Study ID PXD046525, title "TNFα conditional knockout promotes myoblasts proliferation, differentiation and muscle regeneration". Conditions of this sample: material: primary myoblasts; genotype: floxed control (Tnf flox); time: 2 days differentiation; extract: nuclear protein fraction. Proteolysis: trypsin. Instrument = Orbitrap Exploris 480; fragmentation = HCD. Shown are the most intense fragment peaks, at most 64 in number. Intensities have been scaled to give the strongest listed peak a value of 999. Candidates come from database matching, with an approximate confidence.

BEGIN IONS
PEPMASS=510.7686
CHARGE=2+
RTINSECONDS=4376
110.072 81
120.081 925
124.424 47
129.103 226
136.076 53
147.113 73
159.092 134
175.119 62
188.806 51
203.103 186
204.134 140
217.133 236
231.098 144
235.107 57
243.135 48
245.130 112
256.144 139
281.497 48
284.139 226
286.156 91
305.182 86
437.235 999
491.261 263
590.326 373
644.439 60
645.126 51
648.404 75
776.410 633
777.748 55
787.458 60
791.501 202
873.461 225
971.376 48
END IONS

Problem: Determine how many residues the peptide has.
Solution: The peptide has 8 residues.

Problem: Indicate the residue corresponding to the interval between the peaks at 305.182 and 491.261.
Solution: gap=186.079; residue=tryptophan (W); residue mass=186.079

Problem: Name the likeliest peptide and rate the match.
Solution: FPWVWTGK, probability 0.99

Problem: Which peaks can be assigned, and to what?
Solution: 120.081: imm. F, 129.103: y1-H2O, 147.113: y1, 159.092: imm. W, 204.134: y2, 217.133: a2, 245.130: b2, 256.144: int. PW-CO, 284.139: int. PW, 286.156: int. WV, 305.182: y3, 437.235: y7^2, 491.261: y4, 590.326: y5, 776.410: y6, 873.461: y7

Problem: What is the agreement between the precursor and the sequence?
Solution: Against the calculated m/z of 510.7687, the error is -0.2 ppm.

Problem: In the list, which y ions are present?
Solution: y1, y2, y3, y4, y5, y6 and y7.

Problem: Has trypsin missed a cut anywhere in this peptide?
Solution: Missed sites: 0.

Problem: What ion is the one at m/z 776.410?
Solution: Peak m/z 776.410 -> y6: the last 6 residues (WVWTGK), charge 1+.